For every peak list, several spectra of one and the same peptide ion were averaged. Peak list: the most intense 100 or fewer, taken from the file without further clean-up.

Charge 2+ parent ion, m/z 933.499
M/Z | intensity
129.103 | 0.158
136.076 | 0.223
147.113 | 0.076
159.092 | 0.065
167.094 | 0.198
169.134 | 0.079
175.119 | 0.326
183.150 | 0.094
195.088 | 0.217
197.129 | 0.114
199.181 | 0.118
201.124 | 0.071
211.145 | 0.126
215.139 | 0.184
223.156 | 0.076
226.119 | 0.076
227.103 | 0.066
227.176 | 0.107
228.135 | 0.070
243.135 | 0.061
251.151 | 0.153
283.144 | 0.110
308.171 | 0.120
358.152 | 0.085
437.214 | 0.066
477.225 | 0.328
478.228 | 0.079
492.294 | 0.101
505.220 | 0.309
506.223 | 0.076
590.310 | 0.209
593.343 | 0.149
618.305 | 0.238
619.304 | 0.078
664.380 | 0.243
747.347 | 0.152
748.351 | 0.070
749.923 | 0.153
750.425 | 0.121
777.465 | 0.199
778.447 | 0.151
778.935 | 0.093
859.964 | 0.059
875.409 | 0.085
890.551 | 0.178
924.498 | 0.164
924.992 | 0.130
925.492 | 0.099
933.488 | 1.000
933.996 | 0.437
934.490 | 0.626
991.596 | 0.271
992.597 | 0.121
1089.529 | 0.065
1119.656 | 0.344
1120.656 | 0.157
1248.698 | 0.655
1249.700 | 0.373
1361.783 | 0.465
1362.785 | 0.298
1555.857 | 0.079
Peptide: FYGHLEQTLLATGFIR
Conf.: 99%
Modifications: none
Molecular formula: C88H132N22O23
Monoisotopic mass: 1864.9836 Da
Bonds covered: 13 of 15
Organism: Escherichia coli
Annotated peaks: 1248.698 = y11; 1361.783 = y12; 1249.700 = y11+i; 1119.656 = y10; 477.225 = a4; 175.119 = y1; 505.220 = b4; 1362.785 = y12+i; 991.596 = y9; 664.380 = y6; 618.305 = b5; 136.076 = Y immonium; 195.088 = internal GH; 590.310 = a5; 777.465 = y7; 167.094 = internal GH-CO; 215.139 = internal TL; 890.551 = y8; 924.498 = parent-H2O²⁺; 1120.656 = y10+i; 749.923 = y13²⁺; 251.151 = internal HL; 747.347 = b6; 593.343 = y5; 924.992 = parent-H2O²⁺+i; 992.597 = y9+i; 750.425 = y13²⁺+i; 308.171 = internal GHL; 199.181 = internal LL-CO; 197.129 = internal TL-H2O; 283.144 = a2; 227.176 = internal LL; 492.294 = y4; 925.492 = parent-H2O²⁺+2i; 358.152 = internal YGH; 875.409 = b7; 478.228 = a4+i; 1555.857 = y14; 619.304 = b5+i; 506.223 = b4+i; 223.156 = internal HL-CO; 748.351 = b6+i; 437.214 = internal GHLE; 243.135 = internal LE; 859.964 = y15²⁺

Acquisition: The biological material was derived from Escherichia coli. Peptides were fragmented with HCD.